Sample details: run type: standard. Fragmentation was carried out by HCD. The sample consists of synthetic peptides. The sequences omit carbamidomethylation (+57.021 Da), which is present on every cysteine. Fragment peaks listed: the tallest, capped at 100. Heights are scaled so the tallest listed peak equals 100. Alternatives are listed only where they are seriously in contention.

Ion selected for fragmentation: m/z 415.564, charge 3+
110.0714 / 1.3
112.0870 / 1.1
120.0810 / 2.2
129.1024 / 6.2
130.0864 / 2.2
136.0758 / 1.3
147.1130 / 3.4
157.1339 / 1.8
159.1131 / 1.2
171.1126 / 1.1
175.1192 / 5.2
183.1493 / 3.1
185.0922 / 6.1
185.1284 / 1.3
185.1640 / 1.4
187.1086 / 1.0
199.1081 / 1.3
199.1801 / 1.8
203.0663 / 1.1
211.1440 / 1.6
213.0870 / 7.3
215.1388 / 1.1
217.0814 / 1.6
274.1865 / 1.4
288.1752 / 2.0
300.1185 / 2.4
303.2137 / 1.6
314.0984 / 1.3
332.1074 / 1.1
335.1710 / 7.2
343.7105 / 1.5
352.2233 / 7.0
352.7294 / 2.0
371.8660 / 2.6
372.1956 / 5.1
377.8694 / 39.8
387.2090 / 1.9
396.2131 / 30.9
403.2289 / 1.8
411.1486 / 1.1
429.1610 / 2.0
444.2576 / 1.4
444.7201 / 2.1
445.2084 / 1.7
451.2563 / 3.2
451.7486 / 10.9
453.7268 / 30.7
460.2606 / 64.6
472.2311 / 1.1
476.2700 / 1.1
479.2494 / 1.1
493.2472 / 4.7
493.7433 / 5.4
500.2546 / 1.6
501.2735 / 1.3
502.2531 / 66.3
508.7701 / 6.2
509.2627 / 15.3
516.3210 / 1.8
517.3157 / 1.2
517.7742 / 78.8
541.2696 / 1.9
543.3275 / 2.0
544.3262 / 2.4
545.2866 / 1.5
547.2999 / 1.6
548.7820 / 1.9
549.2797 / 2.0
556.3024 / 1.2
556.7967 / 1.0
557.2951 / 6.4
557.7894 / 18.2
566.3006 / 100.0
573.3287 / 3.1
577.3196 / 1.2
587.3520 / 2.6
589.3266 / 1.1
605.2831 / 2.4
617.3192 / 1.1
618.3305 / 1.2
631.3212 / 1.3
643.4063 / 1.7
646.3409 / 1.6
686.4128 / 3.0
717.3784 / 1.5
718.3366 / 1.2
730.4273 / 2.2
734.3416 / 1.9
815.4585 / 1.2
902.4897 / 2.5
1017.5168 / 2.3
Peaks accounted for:
ion	m/z
y1	147.1130
y2	303.2137
y5 2+	352.2233
y7 2+	460.2606
y8 2+	517.7742
y9 2+	566.3006
y9 3+	377.8694
b2	211.1440
y1-H2O	129.1024
y1-NH3	130.0864
y4-NH3	573.3287
y5-NH3	686.4128
y5-NH3 2+	343.7105
y6-NH3	815.4585
y7-NH3	902.4897
y7-H2O 2+	451.2563
y7-NH3 2+	451.7486
y8-NH3	1017.5168
y8-H2O 2+	508.7701
y8-NH3 2+	509.2627
y9-H2O 2+	557.2951
y9-NH3 2+	557.7894
a2	183.1493
int PD-CO	185.0922
int DS	203.0663
int PD	213.0870
int SE	217.0814
int PDS	300.1185
int DSE-H2O	314.0984
int DSE	332.1074
int PDSE	429.1610
Imm-R-NH3	112.0870
Peptide candidates:
* LPDSELMRRK: very high
PTMs: none; Elemental formula: C52H93N17O16S; Bonds covered: 6 of 9; Measured neutral mass: 1243.670 Da